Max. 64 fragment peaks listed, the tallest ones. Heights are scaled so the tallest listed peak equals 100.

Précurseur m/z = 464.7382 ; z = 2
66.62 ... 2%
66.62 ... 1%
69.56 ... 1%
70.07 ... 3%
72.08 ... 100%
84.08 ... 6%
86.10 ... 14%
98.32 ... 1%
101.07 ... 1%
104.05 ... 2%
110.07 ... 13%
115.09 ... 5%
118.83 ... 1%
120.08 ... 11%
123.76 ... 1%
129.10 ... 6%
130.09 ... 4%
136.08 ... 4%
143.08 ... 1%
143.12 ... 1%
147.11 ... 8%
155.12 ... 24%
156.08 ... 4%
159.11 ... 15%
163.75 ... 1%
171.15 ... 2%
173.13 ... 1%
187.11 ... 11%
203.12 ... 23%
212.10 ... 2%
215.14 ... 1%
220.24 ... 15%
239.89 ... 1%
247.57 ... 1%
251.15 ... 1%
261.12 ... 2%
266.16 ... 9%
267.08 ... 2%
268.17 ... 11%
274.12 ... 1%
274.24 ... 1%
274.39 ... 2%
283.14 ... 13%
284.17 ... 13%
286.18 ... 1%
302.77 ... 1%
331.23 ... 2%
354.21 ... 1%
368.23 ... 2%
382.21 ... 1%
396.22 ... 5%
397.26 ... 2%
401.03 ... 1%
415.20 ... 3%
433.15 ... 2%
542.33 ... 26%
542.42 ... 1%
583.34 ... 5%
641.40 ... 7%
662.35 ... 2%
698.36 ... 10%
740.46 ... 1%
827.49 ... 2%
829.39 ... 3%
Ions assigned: 72.08: immonium V | 84.08: immonium K-NH3 | 86.10: immonium L/I | 104.05: immonium M | 110.07: immonium H | 129.10: y1-H2O | 130.09: y1-NH3 | 147.11: y1 | 203.12: a2 | 266.16: y2-H2O | 284.17: y2 | 397.26: y3 | 415.20: y6++ | 433.15: int MDW | 583.34: y4 | 698.36: y5 | 829.39: y6
Proposed peptides:
1) VMDWIHK: confident, 99%
Mods: none
Monoisotopic mass: 927.4637 Da
Error: -1.9 ppm
Share of listed intensity explained: 53%
Backbone bonds with an ion: 6 of 6
Protein: Larval serum protein 2 (Lsp2, Q24388)
Protein positions: 335-341
Species: Drosophila melanogaster
Neutral mass: 927.462 Da

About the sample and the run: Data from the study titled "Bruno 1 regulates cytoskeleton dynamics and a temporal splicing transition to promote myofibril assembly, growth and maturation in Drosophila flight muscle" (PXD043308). Source organism: Drosophila melanogaster. The sample: material: flight muscle. Protease for the digest: trypsin. Mass spectrometer: Q Exactive HF. Fragmentation method: HCD.